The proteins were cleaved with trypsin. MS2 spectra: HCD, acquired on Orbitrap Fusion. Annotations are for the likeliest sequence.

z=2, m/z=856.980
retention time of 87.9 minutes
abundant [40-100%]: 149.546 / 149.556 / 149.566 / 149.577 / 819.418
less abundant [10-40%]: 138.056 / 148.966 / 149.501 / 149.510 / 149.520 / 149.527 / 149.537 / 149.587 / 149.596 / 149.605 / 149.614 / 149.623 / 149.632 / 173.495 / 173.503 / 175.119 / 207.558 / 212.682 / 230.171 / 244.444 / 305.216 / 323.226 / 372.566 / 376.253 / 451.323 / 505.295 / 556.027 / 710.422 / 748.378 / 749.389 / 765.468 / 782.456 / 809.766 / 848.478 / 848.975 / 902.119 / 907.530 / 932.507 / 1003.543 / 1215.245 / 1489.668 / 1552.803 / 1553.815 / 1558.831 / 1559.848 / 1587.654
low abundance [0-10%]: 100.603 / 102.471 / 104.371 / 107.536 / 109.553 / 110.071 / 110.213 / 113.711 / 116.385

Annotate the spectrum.
intact tag 305.22, b1 376.25, y1 451.32, b2 505.30, y3 710.42, b4 748.38, b5 819.42, prec-NH3 2+ 848.48, prec-NH3 2+ isotope 848.98, b6 932.51, b7 1003.54

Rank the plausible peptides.
(tmtpro)-AENEALAMQK(tmtpro) 0.99

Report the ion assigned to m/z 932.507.
That peak, m/z 932.507, is b6: the first 6 residues (AENEAL), charge 1+.

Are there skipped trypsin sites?
The peptide contains none.

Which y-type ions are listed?
y1 and y3.